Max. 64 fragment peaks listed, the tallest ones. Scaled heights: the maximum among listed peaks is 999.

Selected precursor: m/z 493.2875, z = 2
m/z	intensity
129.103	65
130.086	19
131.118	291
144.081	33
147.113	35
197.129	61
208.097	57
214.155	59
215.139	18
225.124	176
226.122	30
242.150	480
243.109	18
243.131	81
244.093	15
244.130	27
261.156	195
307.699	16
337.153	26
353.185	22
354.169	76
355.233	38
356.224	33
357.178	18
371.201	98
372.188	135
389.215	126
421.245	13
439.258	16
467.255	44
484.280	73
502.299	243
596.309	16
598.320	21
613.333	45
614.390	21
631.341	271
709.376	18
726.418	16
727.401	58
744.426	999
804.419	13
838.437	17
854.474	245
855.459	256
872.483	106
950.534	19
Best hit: LQLEIQNK (very high)
Mods: none
Molecular formula: C43H76N12O14
Share of listed intensity explained: 80%
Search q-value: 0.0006
Observed mass: 984.560 Da
Residues whose order the peaks leave open: none
Matched peaks:
129.103	65	y_1-H2O
130.086	19	y_1-NH3
131.118	291	?
144.081	33	?
147.113	35	y_1
197.129	61	?
208.097	57	?
214.155	59	a_2
215.139	18	?
225.124	176	b_2-NH3
226.122	30	?
242.150	480	b_2
243.109	18	int(QN)
243.131	81	?
244.093	15	?
244.130	27	y_2-NH3
261.156	195	y_2
307.699	16	?
337.153	26	?
353.185	22	?
354.169	76	?
355.233	38	b_3
356.224	33	?
357.178	18	?
371.201	98	y_3-H2O
372.188	135	y_3-NH3
389.215	126	y_3
421.245	13	?
439.258	16	?
467.255	44	b_4-NH3
484.280	73	b_4
502.299	243	y_4
596.309	16	?
598.320	21	?
613.333	45	y_5-H2O
614.390	21	?
631.341	271	y_5
709.376	18	?
726.418	16	y_6-H2O
727.401	58	y_6-NH3
744.426	999	y_6
804.419	13	?
838.437	17	?
854.474	245	y_7-H2O
855.459	256	y_7-NH3
872.483	106	y_7
950.534	19	?

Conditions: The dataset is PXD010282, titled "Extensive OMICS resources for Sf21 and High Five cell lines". The study covers Spodoptera frugiperda and Trichoplusia ni. Experimental condition: strain: High Five; material: cells; extract: tryptic peptides, high pH reversed-phase prefractionated; method: MaxQuant Andromeda peak list, HCD FTMS. The protease used was trypsin. These are deconvoluted peaks, so an ion of higher charge, the precursor included, can appear at its 1+ m/z.